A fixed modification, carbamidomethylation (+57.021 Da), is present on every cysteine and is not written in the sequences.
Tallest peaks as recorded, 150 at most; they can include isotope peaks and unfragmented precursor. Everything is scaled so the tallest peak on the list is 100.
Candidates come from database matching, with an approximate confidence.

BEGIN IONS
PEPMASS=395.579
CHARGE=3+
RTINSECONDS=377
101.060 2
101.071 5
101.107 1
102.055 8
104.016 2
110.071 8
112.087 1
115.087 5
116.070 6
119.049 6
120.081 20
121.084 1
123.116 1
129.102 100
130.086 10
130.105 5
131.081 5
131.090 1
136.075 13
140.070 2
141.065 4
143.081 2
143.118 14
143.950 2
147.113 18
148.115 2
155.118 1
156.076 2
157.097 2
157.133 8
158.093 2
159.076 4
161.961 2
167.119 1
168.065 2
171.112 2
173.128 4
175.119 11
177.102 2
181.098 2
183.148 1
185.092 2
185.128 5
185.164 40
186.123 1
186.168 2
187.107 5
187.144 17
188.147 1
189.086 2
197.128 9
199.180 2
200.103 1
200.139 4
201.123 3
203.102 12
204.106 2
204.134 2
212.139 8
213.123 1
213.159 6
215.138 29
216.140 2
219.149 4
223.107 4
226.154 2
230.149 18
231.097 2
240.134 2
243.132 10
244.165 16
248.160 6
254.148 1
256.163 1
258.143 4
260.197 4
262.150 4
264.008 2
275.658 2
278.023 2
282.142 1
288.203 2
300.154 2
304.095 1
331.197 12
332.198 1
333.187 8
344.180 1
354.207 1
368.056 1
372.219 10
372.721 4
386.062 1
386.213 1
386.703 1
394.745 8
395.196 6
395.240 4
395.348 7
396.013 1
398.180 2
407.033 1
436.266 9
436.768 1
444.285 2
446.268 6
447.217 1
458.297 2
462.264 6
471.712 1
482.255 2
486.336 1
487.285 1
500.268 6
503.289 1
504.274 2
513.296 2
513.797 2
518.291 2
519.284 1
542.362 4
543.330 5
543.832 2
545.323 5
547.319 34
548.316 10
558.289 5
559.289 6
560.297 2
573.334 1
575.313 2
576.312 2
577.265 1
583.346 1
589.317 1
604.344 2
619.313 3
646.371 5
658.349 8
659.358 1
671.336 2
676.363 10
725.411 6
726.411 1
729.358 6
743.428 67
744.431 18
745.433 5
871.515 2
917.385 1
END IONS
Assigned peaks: 147.11 (y1+ +K) | 244.17 (y2+ +P) | 331.20 (y3+ +S) | 444.29 (y4+ +I) | 545.32 (y5+ +T) | 646.37 (y6+ +T) | 743.43 (y7+ +P) | 372.22 (y7++) | 871.52 (y8+ +K) | 436.27 (y8++) | 543.33 (y10++ +IT) | 213.16 (b2+ +VI) | 129.10 (y1-H2O+) | 130.09 (y1-NH3+) | 226.15 (y2-H2O+) | 157.10 (y3-H2O++) | 725.41 (y7-H2O+) | 185.16 (a2+) | 282.14 (int PTT-H2O) | 300.15 (int PTT) | 500.27 (int PTTIS) | 101.11 (imm K) | 130.11 (y1-H2O+ iso1) | 131.09 (y1-NH3+ iso1) | 148.12 (y1+ iso1) | 186.17 (a2+ iso1) | 332.20 (y3+ iso1) | 372.72 (y7++ iso1) | 436.77 (y8++ iso1) | 543.83 (y10++ iso1) | 726.41 (y7-H2O+ iso1) | 744.43 (y7+ iso1) | 745.43 (y7+ iso2)
Putative IDs: {"VITKPTTISPK": "confident, 99%"}
Molecular formula: C54H97N13O16 | Calculated mass: 1183.7176 Da | Explained intensity: 42% | Cleavages seen: 10 of 10 | From protein: HAT repeat-containing protein (DDB_G0290181, Q54GG4) | Protein positions: 21-31 | Precursor neutral mass: 1183.715 Da | Order not fixed by the main ion series: none

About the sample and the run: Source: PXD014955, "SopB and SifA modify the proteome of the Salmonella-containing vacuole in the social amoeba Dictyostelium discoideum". Species in the dataset: Dictyostelium discoideum and Salmonella enterica subsp. enterica serovar Typhimurium str. 14028S. The sample: fraction: gel slice 3. enzyme=trypsin. Fragment spectra were generated by HCD and measured on Q Exactive.